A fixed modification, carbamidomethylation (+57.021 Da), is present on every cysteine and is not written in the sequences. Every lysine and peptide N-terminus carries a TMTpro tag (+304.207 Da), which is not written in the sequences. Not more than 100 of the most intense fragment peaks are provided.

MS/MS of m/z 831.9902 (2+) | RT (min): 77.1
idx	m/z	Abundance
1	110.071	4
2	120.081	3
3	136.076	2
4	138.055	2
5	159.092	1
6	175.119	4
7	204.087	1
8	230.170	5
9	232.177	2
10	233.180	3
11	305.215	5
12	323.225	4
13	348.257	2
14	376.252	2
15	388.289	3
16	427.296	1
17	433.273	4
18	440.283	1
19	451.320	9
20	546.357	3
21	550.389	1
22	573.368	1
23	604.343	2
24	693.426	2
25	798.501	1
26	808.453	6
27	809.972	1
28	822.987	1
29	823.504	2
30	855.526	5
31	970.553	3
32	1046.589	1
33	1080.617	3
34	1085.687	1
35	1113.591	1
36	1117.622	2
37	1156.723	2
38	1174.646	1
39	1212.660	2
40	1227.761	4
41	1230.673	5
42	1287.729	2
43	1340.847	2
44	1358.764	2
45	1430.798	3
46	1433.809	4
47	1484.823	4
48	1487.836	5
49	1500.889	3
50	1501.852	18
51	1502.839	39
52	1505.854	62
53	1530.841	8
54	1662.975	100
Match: ALQTVIEMK and a sodium ion in place of a proton (+21.982 Da), position not fixed by the fragments (0.40)
What each peak is:
305.215: whole tag
348.257: a1
376.252: b1
451.320: y1
822.987: prec-H2O++
1046.589: y6
1174.646: y7
1212.660: b8
1287.729: y8
1662.975: prec

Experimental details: Source organism: Rattus norvegicus. The sample: material: hippocampus; time: aged (70 weeks old at start); tmt mix: ethanol gavage and water gavage rats; fraction: 12. The digesting enzyme was trypsin. Instrument for these spectra: Q Exactive HF.